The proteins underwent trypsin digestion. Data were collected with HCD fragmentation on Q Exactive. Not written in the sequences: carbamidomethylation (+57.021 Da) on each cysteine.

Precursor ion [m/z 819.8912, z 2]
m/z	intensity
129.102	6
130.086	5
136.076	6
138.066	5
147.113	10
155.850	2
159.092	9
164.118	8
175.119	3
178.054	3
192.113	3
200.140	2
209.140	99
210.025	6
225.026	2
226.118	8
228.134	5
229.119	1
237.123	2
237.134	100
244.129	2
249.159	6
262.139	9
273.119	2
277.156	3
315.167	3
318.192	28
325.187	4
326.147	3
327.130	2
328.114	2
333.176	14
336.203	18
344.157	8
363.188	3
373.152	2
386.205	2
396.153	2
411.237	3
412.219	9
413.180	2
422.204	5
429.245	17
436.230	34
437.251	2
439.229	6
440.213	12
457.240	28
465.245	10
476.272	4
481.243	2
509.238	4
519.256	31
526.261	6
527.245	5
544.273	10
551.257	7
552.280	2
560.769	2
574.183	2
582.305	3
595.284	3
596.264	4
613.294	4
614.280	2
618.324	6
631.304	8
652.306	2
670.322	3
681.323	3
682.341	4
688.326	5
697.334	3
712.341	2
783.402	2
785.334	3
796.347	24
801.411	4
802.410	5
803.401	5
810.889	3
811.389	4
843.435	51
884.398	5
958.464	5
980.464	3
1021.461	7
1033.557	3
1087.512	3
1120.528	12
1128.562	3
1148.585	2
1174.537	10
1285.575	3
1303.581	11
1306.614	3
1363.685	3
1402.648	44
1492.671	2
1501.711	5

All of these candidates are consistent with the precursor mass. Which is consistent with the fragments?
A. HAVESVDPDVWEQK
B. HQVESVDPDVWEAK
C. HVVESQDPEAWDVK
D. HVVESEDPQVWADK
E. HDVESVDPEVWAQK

The answer is D. Counting the matched b and y ions gives 3 for A, 3 for B, 14 for C, 23 for D and 3 for E.

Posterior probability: 0.99
What each peak is: y1-18 129.102; y1-17 130.086; y1 147.113; imm(W) 159.092; int. QV-28 200.140; a2 209.140; int. PQ 226.118; int. QV 228.134; int. VE 229.119; b2 237.134; y2-18 244.129; y2 262.139; y3-18 315.167; b3-18 318.192; int. PQV 325.187; y3 333.176; b3 336.203; int. WAD 373.152; a4 437.251; int. DPQV 440.213; b4 465.245; y4 519.256; b5 552.280; b10(2+) 560.769; int. PQVWA 582.305; y5 618.324; b6 681.323; int. PQVWAD 697.334; b7 796.347; parent-18(2+) 810.889; parent-18(2+) iso1 811.389; y7 843.435; y8 958.464; b9 1021.461; y9 1087.512; b10 1120.528; y10 1174.537; y11-18 1285.575; y11 1303.581; b11 1306.614; y12 1402.648; b13 1492.671; y13 1501.711